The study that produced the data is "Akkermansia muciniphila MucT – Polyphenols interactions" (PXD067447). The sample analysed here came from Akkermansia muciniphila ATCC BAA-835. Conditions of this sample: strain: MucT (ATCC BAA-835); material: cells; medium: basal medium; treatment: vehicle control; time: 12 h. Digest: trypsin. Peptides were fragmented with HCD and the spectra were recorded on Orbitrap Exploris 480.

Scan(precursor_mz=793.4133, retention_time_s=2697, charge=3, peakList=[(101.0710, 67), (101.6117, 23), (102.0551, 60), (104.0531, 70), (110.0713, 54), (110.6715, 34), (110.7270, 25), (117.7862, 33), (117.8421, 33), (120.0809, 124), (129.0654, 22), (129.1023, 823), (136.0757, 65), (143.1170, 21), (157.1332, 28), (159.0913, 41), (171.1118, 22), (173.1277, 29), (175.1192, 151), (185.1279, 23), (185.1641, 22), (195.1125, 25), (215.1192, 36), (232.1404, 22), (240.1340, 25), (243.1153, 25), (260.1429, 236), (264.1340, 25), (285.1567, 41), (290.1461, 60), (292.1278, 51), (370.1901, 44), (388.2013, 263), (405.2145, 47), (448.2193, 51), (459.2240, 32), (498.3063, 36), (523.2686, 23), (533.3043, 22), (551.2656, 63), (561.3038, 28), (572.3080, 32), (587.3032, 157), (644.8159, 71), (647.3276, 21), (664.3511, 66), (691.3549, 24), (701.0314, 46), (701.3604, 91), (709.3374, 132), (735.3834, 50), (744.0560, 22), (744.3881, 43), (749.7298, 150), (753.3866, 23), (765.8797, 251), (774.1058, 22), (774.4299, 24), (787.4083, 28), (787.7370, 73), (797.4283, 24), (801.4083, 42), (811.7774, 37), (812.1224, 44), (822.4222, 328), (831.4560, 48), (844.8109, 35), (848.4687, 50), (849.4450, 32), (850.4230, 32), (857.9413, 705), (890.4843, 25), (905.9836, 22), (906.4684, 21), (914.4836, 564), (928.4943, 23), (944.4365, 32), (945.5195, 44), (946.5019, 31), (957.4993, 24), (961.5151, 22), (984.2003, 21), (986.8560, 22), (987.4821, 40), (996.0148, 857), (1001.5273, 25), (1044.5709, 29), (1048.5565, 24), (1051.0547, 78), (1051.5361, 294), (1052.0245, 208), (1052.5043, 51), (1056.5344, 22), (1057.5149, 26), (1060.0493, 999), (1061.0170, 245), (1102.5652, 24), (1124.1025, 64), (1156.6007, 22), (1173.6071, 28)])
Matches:
  MKQYLALLEDVLSNGAGREDR: 0.99
Mods: none
Elemental formula: C101H168N30O34S
Monoisotopic mass: 2377.2060 Da
Mass error: +5.1 ppm
Share of listed intensity explained: 65%
Protein match: Thymidylate synthase (thyA, B2UP71)
Species: Akkermansia muciniphila
Order taken from the database: V11-E19
Identified fragments:
175.1192  y1
290.1461  y2
1173.6071  y11
587.3032  y11++
644.8159  y12++
709.3374  y13++
765.8797  y14++
822.4222  y15++
857.9413  y16++
914.4836  y17++
996.0148  y18++
1060.0493  y19++
749.7298  y20+++
260.1429  b2
388.2013  b3
551.2656  b4
664.3511  b5
735.3834  b6
848.4687  b7
1102.5652  b20++
1051.5361  y19-NH3++
243.1153  b2-NH3
370.1901  b3-H2O
647.3276  b5-NH3
744.3881  b13-NH3++
523.2686  a4
787.4083  precursor-H2O+++
787.7370  precursor-NH3+++
129.0654  int(GA)
157.1332  int(LA-CO)
185.1279  int(LA)
264.1340  int(QY-CO)
292.1278  int(QY)
405.2145  int(QYL)
101.0710  Q immonium
102.0551  E immonium
104.0531  M immonium
136.0757  Y immonium